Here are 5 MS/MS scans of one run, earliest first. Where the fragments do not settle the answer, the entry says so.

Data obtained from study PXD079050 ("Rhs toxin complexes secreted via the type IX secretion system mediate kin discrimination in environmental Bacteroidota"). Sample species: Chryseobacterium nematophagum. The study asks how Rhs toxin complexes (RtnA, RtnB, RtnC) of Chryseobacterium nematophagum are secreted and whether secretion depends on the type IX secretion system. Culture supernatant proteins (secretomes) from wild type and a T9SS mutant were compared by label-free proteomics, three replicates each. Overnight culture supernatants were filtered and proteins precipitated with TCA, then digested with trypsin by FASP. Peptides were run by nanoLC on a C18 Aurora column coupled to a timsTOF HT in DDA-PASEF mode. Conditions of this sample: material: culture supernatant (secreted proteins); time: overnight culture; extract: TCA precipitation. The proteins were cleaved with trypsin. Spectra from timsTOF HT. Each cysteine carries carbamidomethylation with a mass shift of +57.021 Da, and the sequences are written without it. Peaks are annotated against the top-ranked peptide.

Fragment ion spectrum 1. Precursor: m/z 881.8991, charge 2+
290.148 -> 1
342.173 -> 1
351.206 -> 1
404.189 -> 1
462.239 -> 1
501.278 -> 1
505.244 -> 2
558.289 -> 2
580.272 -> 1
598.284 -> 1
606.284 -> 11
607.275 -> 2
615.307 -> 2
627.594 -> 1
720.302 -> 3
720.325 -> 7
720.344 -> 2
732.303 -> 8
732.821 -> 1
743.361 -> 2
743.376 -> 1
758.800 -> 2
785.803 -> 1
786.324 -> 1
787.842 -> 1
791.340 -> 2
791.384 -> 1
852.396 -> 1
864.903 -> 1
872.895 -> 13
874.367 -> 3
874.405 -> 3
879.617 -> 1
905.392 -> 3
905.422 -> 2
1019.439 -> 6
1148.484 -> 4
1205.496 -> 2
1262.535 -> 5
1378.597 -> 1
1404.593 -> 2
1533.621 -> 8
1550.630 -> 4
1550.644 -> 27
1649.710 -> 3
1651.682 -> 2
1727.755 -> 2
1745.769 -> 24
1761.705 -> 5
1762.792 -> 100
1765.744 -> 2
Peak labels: 290.15 (y2), 404.19 (y3), 505.24 (y4), 558.29 (b6), 598.28 (b7-17), 606.28 (y5), 615.31 (b7), 720.33 (y6), 732.30 (y14^2+), 872.90 (p-18^2+), 905.42 (y8), 1019.44 (y9), 1148.48 (y10), 1205.50 (y11), 1262.54 (y12), 1533.62 (y15-17), 1550.64 (y15), 1649.71 (y16), 1762.79 (p)
Proposed sequence: IVSSNGGQ[+0.9840]NNANTTNDR
Assignment confidence: 85%
Could also be: IVSSNGGQN[+0.9840]NANTTNDR - 10%
Same sequence; the site is what is uncertain.
Theoretical neutral mass: 1761.7878 Da | Explained intensity: 72% | Order not shown by the fragments: S4-N5, N10-A11, D16-R17

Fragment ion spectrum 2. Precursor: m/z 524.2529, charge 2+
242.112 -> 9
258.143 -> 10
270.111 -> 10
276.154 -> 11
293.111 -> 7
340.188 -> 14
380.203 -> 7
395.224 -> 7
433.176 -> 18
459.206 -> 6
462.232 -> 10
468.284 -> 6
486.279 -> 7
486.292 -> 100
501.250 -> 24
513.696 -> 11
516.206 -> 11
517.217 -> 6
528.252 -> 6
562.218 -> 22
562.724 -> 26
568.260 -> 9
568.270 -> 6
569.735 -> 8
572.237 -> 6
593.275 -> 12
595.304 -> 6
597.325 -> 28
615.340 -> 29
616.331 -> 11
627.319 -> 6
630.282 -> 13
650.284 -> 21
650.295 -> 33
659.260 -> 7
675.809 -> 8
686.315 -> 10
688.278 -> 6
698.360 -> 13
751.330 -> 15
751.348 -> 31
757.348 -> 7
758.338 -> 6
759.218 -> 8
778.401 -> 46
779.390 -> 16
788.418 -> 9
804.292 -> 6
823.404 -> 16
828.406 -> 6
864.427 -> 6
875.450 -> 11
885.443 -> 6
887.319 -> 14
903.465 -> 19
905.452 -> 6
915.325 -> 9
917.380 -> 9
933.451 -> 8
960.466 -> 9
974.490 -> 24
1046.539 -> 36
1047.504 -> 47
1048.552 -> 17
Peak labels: 242.11 (a3), 258.14 (y2-18), 270.11 (b3), 276.15 (y2), 340.19 (internal EPI), 433.18 (b4), 468.28 (y4-18), 486.29 (y4), 562.22 (b5), 597.33 (y5-18), 615.34 (y5), 659.26 (b6), 778.40 (y6), 1047.50 (p)
Proposed sequence: DT[-18.0106]AYEPIEK
Assignment confidence: 55%
Could also be: D[-18.0106]TAYEPIEK - 35%
Same sequence; the site is what is uncertain.
From protein: OmpH family outer membrane protein (D1631_04805, A0A3M7LE65)

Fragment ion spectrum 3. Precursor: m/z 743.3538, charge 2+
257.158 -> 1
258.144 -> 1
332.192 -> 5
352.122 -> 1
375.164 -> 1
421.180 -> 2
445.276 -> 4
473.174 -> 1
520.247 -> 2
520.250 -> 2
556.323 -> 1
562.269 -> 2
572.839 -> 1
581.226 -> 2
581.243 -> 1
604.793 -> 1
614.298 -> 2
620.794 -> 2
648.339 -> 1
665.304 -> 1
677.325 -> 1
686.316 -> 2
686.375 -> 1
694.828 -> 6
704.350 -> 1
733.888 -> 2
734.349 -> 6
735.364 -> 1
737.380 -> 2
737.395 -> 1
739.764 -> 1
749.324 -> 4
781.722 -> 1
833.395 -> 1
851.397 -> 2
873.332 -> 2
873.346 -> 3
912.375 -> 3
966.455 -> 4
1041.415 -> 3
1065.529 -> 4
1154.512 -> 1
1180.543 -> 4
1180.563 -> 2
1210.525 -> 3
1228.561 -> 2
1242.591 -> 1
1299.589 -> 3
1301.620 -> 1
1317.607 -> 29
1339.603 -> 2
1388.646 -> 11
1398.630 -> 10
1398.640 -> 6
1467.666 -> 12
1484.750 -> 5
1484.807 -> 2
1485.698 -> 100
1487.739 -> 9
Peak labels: 258.14 (y2-17), 332.19 (y3), 375.16 (b7^2+), 421.18 (b4), 445.28 (y4), 520.25 (b5), 686.32 (y12-17^2+), 694.83 (y12^2+), 734.35 (p-18^2+), 737.38 (y6), 749.32 (b7), 912.38 (b8), 966.46 (y8), 1041.42 (b9), 1065.53 (y9), 1154.51 (b10), 1180.54 (y10), 1299.59 (y11-18), 1317.61 (y11), 1339.60 (b12), 1388.65 (y12), 1485.70 (p)
Proposed sequence: PAHDVNDYEIGQK
Assignment confidence: 99%
Theoretical neutral mass: 1484.6896 Da | Explained intensity: 69% | From protein: Valine--tRNA ligase (valS, A0A3M7L923) | Order not shown by the fragments: N6-D7, G11-Q12

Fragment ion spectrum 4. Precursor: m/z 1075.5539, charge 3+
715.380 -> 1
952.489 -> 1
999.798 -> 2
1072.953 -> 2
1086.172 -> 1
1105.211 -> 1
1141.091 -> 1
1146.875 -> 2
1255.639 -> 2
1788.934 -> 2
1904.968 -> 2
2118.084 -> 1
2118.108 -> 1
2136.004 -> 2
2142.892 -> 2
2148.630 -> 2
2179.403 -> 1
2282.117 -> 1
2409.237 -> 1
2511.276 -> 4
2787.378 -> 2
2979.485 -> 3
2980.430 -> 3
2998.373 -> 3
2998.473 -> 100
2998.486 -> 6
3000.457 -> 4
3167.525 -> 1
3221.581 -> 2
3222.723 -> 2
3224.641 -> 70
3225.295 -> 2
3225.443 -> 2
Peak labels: 715.38 (b6), 952.49 (y18^2+), 1141.09 (y21^2+), 1255.64 (y24^2+), 1788.93 (y17), 2118.08 (y20), 2136.00 (b21), 2409.24 (y23), 2787.38 (y26), 2979.49 (b28), 2980.43 (y28-18), 2998.47 (y28), 3224.64 (p)
Proposed sequence: LIPNNYTGAYTLN[+0.9840]GGGACPSLTQPIKFEVK
Assignment confidence: 85%
Could also be: something else - 15%
Theoretical neutral mass: 3223.6224 Da | Explained intensity: 81% | Order not shown by the fragments: P3-N4, N5-Y6, G8-A9, T11-L12, G14-L21, T22-E28, V29-K30

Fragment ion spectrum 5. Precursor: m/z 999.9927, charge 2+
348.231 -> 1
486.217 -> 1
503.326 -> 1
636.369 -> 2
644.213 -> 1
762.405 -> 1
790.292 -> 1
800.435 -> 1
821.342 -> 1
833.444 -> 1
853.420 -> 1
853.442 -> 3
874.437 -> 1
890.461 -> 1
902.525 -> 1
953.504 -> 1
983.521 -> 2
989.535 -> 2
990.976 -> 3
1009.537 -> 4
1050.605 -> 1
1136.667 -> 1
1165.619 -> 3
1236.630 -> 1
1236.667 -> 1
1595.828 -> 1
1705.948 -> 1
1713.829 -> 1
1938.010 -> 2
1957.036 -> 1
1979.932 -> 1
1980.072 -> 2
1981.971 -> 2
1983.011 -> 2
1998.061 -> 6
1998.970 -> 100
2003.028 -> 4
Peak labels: 486.22 (b4), 503.33 (y5), 902.53 (y9), 990.98 (p-18^2+), 1998.97 (p)
Proposed sequence: EEQVSDN[+0.9840]FFNATLGVSLK
Assignment confidence: 30%
Could also be: EEQVSDNFFNATLGVSLK as its M+1 isotope - 25%; something else - 45%
A deamidated peptide is hard to tell from a heavier isotope of the unmodified one.